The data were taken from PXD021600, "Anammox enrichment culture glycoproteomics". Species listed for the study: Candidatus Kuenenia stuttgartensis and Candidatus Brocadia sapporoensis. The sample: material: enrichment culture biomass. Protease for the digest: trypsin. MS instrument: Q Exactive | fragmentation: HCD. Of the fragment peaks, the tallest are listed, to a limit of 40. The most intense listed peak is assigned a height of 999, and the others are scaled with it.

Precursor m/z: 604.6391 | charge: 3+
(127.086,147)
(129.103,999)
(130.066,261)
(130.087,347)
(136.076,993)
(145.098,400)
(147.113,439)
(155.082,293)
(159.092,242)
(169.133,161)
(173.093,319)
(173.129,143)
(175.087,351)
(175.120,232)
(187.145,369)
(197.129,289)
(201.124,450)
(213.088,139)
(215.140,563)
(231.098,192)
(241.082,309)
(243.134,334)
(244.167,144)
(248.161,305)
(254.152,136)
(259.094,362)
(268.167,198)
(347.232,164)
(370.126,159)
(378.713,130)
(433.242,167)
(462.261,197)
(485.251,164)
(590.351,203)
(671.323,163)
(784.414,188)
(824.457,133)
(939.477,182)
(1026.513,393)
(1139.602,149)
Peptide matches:
1) ATLEEELSDAYKDVTK (very high)
Mods: none
Precursor error: +6.5 ppm
Cleavages seen: 10 of 15
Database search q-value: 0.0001
Measured neutral mass: 1810.895 Da
Residues whose order the peaks leave open: A1-T2, L3-E6, A10-Y11
Annotated peaks:
y1-H2O: 129.10
y1-NH3: 130.09
immonium Y: 136.08
a2: 145.10
y1: 147.11
b2-H2O: 155.08
b2: 173.09
int(LS-CO): 173.13
int(TL-CO): 187.15
int(TL-H2O): 197.13
int(LS): 201.12
int(TL): 215.14
int(EE-CO): 231.10
int(EE-H2O): 241.08
int(LE): 243.13
y2: 248.16
int(EE): 259.09
b3-H2O: 268.17
y3: 347.23
y4: 462.26
y5: 590.35
y7: 824.46
y8: 939.48
y9: 1026.51
y10: 1139.60